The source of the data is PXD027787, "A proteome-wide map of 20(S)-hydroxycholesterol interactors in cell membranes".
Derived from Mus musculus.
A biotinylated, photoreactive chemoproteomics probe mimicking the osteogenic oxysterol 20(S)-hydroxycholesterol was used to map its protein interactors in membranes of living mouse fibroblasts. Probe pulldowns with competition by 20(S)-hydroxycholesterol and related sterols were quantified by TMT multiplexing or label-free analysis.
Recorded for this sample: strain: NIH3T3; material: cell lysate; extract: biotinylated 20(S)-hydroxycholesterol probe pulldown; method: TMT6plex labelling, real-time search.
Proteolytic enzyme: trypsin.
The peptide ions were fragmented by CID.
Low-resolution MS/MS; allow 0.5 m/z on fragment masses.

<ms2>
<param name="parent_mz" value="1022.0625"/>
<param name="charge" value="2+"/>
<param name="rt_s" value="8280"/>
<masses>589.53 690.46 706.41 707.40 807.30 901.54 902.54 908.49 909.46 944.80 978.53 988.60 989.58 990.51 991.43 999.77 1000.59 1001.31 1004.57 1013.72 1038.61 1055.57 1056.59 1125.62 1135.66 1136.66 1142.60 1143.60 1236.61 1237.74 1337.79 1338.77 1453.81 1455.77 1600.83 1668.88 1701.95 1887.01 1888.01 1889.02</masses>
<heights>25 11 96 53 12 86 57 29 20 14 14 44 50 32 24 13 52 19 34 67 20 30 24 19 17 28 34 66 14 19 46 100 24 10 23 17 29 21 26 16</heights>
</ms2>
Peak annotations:
989.58 y_7
990.51 y_7 M+1
1136.66 y_8
1237.74 y_9
Sequence: (tmt)-LTM(ox)GTGTFLDINTGK(tmt)
How sure: 0.60
Other possibilities: (tmt)-K(tmt)TTQSGQM(ox)SGEGK(tmt) via the M+1 peak, probability 0.20